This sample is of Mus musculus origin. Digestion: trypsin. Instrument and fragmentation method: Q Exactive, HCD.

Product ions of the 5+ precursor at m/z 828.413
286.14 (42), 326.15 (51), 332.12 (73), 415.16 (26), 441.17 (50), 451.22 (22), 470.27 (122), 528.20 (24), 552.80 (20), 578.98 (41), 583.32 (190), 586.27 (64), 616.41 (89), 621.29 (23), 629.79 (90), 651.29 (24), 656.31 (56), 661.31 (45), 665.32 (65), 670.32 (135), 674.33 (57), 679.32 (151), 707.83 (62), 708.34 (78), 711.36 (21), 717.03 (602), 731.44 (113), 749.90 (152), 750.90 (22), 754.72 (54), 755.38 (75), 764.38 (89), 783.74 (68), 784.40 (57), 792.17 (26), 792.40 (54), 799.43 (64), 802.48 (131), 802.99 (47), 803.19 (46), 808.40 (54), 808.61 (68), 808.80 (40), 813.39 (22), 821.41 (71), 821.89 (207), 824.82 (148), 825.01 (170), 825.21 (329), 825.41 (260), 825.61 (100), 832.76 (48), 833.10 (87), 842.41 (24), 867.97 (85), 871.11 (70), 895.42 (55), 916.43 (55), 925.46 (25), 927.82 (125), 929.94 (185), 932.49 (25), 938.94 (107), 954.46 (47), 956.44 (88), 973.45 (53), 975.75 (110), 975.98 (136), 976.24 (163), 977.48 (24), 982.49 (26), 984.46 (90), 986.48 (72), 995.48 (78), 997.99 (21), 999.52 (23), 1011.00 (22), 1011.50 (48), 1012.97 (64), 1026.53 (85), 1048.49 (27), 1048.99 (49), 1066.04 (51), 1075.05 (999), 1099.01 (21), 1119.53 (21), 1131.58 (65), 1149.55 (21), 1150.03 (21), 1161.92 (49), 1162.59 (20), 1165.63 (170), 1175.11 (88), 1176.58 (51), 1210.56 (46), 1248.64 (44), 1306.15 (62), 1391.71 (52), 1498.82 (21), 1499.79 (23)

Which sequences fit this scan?
THSDSKPYGPTSVGLDFSLPGMEHVYGIPEHADSLRLK (confidence 99%)

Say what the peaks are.
286.14 = int(PTS) | 326.15 = b3 | 415.16 = int(PGME) | 441.17 = b4 | 470.27 = y8 2+ | 528.20 = b5 | 578.98 = y15 3+ | 583.32 = y10 2+ | 586.27 = b11 2+ | 616.41 = y5 | 629.79 = b12 2+ | 651.29 = int(PGMEHV) | 656.31 = b6 | 670.32 = b13-H2O 2+ | 679.32 = b13 2+ | 707.83 = b14 2+ | 708.34 = b14 2+ isotope | 717.03 = y19 3+ | 731.44 = y6 | 749.90 = y13 2+ | 754.72 = y20 3+ | 755.38 = b15-H2O 2+ | 764.38 = b15 2+ | 783.74 = y21 3+ | 799.43 = y14 2+ | 802.48 = y7 | 821.89 = b16 2+ | 824.82 = parent-H2O 5+ | 825.01 = parent-NH3 5+ | 825.21 = parent-NH3 5+ isotope | 825.41 = parent-NH3 5+ 2nd isotope | 825.61 = parent-NH3 5+ 3rd isotope | 832.76 = y22 3+ | 833.10 = y22 3+ isotope | 867.97 = y15 2+ | 871.11 = y23 3+ | 895.42 = b17 2+ | 916.43 = b8 | 927.82 = y25 3+ | 929.94 = b18-H2O 2+ | 932.49 = y16 2+ | 938.94 = b18 2+ | 973.45 = b9 | 986.48 = b19-H2O 2+ | 995.48 = b19 2+ | 1026.53 = y18 2+ | 1066.04 = y19-H2O 2+ | 1075.05 = y19 2+ | 1131.58 = y20 2+ | 1165.63 = y10 | 1175.11 = y21 2+ | 1248.64 = y22 2+ | 1306.15 = y23 2+ | 1498.82 = y13